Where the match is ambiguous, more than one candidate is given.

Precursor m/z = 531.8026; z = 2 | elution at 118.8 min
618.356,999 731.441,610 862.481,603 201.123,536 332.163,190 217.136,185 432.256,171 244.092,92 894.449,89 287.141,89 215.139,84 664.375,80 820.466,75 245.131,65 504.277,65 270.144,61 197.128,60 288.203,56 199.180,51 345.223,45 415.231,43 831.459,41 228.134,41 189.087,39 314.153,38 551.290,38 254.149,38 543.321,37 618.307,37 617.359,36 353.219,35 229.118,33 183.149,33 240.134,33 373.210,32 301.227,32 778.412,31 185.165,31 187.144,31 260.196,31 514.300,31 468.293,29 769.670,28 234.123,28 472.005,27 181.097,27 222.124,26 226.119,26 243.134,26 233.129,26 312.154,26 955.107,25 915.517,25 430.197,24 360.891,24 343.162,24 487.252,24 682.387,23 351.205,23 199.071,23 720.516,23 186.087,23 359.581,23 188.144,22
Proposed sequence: SLMISVSGIR
Confidence: 0.99
Mods: none | Molecular formula: C45H83N13O14S | Theoretical neutral mass: 1061.5903 Da | Mass error: +0.3 ppm | Intensity explained: 65% | Backbone bonds with an ion: 6 of 9 | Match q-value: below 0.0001 | Residues whose order the peaks leave open: S1-L2, S5-V6, I9-R10
Ion assignments:
b2	201.123
LM-CO internal	217.136
LM internal	245.131
y2	288.203
b3-H2O	314.153
b3	332.163
y3	345.223
y4-NH3	415.231
y4	432.256
y5-NH3	514.300
y6	618.356
y7	731.441
y8	862.481

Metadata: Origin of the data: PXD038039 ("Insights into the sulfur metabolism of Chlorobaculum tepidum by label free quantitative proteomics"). Sample species: Chlorobaculum tepidum TLS. The peptides come from proteins digested with trypsin. Fragmentation technique: HCD.